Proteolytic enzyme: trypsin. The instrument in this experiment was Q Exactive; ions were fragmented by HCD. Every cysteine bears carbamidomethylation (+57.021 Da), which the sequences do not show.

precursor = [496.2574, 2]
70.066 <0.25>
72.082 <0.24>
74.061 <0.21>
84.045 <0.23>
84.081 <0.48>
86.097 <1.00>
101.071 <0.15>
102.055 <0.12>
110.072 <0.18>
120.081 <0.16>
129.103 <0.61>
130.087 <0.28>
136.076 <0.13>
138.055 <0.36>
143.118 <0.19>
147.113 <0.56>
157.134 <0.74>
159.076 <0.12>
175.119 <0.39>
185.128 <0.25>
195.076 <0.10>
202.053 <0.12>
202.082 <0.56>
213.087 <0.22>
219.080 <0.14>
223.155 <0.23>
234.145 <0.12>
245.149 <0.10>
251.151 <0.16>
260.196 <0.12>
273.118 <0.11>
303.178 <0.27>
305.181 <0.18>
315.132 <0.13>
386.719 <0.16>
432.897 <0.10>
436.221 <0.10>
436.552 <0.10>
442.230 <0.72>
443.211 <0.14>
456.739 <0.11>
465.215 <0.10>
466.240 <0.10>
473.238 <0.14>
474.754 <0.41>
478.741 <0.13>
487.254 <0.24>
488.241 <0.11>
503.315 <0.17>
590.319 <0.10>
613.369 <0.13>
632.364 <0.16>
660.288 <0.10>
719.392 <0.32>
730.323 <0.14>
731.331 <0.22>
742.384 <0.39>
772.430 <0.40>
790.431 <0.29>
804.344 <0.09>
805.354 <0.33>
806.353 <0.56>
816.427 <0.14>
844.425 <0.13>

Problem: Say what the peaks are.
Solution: immonium V 72.082, immonium E-H2O 84.045, immonium K-NH3 84.081, immonium E 102.055, y1-H2O 129.103, y1-NH3 130.087, y1 147.113, b2 202.082, y2 234.145, b3 273.118, y3 305.181, y8-H2O²⁺ 386.719, prec-H2O²⁺ 487.254, y5 503.315, y6 632.364, y7 719.392, y8-H2O 772.430, y8 790.431

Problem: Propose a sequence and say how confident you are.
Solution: SNASEVVASK (0.99)

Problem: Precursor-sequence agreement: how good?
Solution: Error in ppm: +2.1 (calculated m/z 496.2564).

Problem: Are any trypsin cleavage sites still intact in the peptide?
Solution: Zero missed sites.